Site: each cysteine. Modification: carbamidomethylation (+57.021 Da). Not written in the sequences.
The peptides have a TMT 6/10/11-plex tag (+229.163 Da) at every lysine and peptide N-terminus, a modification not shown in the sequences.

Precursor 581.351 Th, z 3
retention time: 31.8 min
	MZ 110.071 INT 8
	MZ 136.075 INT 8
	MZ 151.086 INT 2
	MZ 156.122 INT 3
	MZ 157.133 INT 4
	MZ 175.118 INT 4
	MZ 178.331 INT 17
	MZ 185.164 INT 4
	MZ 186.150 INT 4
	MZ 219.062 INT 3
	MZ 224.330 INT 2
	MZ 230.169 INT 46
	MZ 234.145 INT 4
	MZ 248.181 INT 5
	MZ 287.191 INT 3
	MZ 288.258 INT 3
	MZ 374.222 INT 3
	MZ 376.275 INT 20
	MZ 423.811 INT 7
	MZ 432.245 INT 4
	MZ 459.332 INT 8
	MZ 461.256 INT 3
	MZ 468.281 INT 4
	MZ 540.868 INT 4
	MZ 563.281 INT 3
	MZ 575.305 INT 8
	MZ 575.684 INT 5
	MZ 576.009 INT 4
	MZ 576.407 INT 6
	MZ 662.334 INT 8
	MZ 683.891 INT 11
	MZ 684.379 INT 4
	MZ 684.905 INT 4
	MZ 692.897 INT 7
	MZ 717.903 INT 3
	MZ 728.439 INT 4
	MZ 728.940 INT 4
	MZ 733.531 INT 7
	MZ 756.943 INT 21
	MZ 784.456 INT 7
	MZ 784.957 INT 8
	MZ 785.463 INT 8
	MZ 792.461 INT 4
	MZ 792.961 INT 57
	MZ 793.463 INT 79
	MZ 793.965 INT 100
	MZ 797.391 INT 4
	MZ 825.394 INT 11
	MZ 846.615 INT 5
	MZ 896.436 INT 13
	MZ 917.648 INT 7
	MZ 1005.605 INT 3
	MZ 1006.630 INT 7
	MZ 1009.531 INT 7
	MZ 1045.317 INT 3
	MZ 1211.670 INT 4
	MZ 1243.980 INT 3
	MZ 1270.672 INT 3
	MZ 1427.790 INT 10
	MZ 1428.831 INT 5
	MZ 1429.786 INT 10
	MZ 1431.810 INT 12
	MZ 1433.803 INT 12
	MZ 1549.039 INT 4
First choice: GSSNSYAIKK [99%]
Elemental formula: C69[13C]12H135N16[15N]3O22 | Theoretical neutral mass: 1741.0343 Da | Cleavages seen: 9 of 9 | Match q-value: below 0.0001 | Source protein: Small ribosomal subunit protein uS7 (RPS5, P46782) | Position in protein: 183-192 | Order not shown by the fragments: none
Identified fragments:
* 376.275 = y1
* 733.531 = y2
* 846.615 = y3
* 423.811 = y3++
* 917.648 = y4
* 459.332 = y4++
* 540.868 = y5++
* 684.905 = y8++
* 728.439 = y9++
* 287.191 = b1
* 374.222 = b2
* 461.256 = b3
* 575.305 = b4
* 662.334 = b5
* 825.394 = b6
* 896.436 = b7
* 1009.531 = b8
* 683.891 = b9++
* 575.684 = parent-NH3+++
* 136.075 = imm Y
* 230.169 = tag ion
* 728.940 = y9++ M+1

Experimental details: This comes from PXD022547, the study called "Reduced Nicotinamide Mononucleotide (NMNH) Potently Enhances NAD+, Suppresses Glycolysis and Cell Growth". Organism: Homo sapiens. Conditions of this sample: material: cultured cells. Cleaved with trypsin. The peptide ions were fragmented by HCD; the mass spectrometer was Orbitrap Fusion Lumos.